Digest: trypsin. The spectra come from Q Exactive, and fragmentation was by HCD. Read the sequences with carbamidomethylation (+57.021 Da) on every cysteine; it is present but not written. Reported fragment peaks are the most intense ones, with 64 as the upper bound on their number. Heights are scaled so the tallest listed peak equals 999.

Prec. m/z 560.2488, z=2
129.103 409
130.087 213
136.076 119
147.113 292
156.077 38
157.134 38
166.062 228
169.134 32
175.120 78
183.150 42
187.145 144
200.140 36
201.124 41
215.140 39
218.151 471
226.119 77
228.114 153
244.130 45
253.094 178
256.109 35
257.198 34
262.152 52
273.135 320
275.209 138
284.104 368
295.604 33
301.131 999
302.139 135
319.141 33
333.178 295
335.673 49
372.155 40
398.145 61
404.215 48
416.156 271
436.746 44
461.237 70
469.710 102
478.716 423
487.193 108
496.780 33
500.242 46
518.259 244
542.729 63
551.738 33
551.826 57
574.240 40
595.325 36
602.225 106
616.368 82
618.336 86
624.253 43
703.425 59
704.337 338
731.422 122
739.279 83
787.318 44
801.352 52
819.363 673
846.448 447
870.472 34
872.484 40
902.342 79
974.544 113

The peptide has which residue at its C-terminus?
The residue is lysine (K).

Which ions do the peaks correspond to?
y1 147.11 | y2 218.15 | y3 333.18 | y4 404.22 | y5 461.24 | y6 518.26 | y7 704.34 | y8 819.36 | y9^2 478.72 | b2 301.13 | b3 416.16 | b7 787.32 | b8 902.34 | b9^2 487.19 | y1-18 129.10 | y1-17 130.09 | y2-18 200.14 | y2-17 201.12 | y6-18 500.24 | y8-18 801.35 | y9-18^2 469.71 | b3-18 398.15 | a2 273.14 | p-17^2 551.74 | internal HD 253.09 | immonium Y 136.08

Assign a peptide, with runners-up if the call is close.
YHDWGGADAK
How sure: 0.99
Likely interfering peptide: GRQYLLDKK/2 at m/z 560.83, with y2 275.21 | b5 618.34 | b6 731.42 | b7 846.45 | b8 974.54